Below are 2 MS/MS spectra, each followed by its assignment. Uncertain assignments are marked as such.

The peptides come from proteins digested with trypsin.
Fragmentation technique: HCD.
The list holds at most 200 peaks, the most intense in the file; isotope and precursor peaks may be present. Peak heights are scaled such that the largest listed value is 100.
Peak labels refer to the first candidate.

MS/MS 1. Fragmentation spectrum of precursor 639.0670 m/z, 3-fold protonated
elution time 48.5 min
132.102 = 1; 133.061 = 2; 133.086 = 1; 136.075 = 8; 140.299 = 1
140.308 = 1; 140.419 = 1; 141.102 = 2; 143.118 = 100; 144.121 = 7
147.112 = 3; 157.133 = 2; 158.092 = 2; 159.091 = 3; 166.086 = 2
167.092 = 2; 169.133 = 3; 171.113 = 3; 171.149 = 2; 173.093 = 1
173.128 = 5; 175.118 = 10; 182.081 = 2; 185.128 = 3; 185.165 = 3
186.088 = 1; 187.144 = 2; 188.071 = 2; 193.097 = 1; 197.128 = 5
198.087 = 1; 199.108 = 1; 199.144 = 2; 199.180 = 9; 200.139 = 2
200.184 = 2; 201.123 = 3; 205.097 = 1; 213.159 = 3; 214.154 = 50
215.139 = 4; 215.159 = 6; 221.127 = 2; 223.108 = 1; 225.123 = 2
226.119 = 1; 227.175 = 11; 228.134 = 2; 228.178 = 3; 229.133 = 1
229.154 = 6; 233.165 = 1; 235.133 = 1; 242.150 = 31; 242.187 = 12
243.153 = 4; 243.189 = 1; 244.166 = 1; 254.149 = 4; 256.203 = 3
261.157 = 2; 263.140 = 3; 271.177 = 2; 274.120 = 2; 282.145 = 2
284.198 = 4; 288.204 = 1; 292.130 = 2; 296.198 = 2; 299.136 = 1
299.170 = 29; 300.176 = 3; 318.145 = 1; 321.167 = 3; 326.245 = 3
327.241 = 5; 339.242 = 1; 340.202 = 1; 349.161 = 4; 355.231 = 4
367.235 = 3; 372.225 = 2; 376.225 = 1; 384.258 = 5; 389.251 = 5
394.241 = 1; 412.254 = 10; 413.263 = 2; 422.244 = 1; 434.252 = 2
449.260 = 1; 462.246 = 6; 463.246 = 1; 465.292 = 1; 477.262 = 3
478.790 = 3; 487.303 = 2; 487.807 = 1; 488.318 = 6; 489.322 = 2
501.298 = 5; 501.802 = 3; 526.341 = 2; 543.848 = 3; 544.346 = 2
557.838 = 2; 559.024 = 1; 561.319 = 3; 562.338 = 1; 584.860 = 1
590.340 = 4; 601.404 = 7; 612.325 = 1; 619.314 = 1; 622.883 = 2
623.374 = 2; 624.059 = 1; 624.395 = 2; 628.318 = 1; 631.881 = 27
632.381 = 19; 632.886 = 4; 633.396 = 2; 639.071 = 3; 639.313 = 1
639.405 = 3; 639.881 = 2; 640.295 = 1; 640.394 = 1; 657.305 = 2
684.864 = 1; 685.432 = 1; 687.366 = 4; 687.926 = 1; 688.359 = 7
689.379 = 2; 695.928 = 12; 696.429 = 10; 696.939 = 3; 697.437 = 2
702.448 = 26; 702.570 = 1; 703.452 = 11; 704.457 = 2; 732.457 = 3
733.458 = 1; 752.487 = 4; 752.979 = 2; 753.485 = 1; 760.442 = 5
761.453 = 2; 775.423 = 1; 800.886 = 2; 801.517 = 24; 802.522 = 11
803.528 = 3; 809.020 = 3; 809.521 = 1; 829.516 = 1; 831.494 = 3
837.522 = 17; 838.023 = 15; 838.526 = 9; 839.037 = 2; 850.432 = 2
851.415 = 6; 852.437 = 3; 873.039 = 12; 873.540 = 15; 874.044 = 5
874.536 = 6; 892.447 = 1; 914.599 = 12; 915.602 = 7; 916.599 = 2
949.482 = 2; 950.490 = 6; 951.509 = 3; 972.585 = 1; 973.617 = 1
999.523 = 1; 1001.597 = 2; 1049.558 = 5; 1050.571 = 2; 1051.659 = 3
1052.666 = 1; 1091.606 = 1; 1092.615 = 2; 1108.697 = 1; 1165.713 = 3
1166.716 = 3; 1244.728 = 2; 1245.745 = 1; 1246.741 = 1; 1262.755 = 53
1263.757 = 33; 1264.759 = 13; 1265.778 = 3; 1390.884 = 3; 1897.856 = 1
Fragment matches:
mz,ion
175.12,y1
288.20,y2
389.25,y3
488.32,y4
601.40,y5
702.45,y6
801.52,y7
914.60,y8
1051.66,y9
1165.71,y11
1262.76,y12
631.88,y12++
695.93,y13++
809.02,y15++
837.52,y16++
873.04,y17++
171.11,b1
242.15,b2
299.17,b3
412.25,b4
501.30,b10++
557.84,b11++
158.09,y1-NH3
372.23,y3-NH3
394.24,b4-H2O
367.24,b7-NH3++
143.12,a1
214.15,a2
271.18,a3
384.26,a4
633.40,precursor-NH3+++
173.13,int. VT-CO
185.17,int. LV-CO
187.14,int. TL-CO
197.13,int. TL-H2O
199.18,int. LL-CO
201.12,int. VT
213.16,int. LV
215.14,int. TL
227.18,int. LL
242.19,int. LK
284.20,int. GLL
349.16,int. PGGH
355.23,int. AGLL
462.25,int. PGGHL
144.12,a1 isotope
200.18,int. LL-CO isotope
215.16,a2 isotope
228.18,int. LL isotope
243.15,b2 isotope
243.19,int. LK isotope
300.18,b3 isotope
463.25,int. PGGHL isotope
489.32,y4 isotope
501.80,b10++ isotope
632.38,y12++ isotope
632.89,y12++ 2nd isotope
696.43,y13++ isotope
703.45,y6 isotope
704.46,y6 2nd isotope
802.52,y7 isotope
803.53,y7 2nd isotope
809.52,y15++ isotope
838.02,y16++ isotope
838.53,y16++ 2nd isotope
873.54,y17++ isotope
874.04,y17++ 2nd isotope
915.60,y8 isotope
916.60,y8 2nd isotope
1052.67,y9 isotope
1166.72,y11 isotope
1263.76,y12 isotope
1264.76,y12 2nd isotope
First choice: [Carbamidomethyl]-LAGLLKPGGHLVTLVTLR
How sure: 0.85
Alternatives: none
Mods: carbamidomethylation on the N-terminus
Monoisotopic mass: 1914.1779 Da
Explained intensity: 73%
Order not fixed by the main ion series: none

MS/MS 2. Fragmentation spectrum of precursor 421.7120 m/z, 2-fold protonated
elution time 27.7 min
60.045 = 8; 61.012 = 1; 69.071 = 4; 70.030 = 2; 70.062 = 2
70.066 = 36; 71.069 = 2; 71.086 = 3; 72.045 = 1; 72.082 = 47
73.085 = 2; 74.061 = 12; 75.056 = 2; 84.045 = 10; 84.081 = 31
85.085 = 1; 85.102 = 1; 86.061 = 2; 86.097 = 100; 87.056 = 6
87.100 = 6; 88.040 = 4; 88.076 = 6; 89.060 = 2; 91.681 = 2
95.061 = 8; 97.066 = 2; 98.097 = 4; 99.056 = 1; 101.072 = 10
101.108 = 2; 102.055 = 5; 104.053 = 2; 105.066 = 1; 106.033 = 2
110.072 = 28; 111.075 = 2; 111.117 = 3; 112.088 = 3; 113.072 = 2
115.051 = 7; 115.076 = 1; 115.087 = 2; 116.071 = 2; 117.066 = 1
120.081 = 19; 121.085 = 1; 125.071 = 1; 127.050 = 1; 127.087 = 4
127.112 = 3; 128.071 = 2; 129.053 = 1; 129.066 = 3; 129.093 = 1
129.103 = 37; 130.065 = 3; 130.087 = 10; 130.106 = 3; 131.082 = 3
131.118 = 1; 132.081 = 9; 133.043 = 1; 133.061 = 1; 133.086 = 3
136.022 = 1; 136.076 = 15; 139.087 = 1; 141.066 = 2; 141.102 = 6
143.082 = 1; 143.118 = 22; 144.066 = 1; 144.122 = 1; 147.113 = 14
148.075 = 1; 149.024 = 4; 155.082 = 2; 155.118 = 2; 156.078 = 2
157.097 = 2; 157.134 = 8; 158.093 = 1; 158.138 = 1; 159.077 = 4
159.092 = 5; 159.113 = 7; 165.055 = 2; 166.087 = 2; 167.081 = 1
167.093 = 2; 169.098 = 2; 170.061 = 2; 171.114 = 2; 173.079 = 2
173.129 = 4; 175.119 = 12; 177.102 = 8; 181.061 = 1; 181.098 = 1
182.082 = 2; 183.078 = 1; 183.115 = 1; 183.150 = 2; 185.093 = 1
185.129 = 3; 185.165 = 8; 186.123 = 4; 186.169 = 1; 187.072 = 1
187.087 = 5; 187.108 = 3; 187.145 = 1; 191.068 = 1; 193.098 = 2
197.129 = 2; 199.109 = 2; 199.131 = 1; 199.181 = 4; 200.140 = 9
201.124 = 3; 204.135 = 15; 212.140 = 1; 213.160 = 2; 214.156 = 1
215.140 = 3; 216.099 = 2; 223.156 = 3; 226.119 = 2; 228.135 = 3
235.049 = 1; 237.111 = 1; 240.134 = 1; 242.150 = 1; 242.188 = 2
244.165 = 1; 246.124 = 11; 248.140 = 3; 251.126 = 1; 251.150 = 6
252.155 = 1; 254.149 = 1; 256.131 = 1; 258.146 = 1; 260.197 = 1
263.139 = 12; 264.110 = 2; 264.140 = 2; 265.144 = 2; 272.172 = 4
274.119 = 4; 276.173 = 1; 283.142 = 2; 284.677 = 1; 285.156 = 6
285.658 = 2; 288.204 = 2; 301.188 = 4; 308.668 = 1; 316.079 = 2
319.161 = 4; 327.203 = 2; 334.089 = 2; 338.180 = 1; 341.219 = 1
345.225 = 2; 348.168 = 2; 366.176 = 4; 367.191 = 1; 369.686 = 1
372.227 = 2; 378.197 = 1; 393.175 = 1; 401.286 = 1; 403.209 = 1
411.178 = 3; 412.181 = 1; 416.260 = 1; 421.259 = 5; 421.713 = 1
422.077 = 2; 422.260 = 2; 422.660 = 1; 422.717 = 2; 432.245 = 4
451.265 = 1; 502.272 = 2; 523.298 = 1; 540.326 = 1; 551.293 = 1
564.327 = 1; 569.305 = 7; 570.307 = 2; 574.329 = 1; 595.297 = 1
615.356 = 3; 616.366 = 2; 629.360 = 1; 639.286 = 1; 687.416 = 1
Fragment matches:
mz,ion
147.11,y1
204.14,y2
319.16,y3
432.25,y4
569.31,y5
285.16,y5++
378.20,y6++
274.12,b2
411.18,b3
639.29,b5
129.10,y1-H2O
130.09,y1-NH3
186.12,y2-H2O
187.11,y2-NH3
551.29,y5-H2O
369.69,y6-NH3++
60.05,a1
246.12,a2
421.71,precursor++
366.18,int. HLD
84.08,Imm-K-NH3
86.10,Imm-L/I
88.04,Imm-D
101.11,Imm-K
110.07,Imm-H
159.09,Imm-W
85.09,Imm-K-NH3 isotope
87.10,Imm-L/I isotope
111.08,Imm-H isotope
130.11,y1-H2O isotope
285.66,y5++ isotope
412.18,b3 isotope
570.31,y5 isotope
First choice: SWHLDGK
How sure: 0.65
Alternatives: none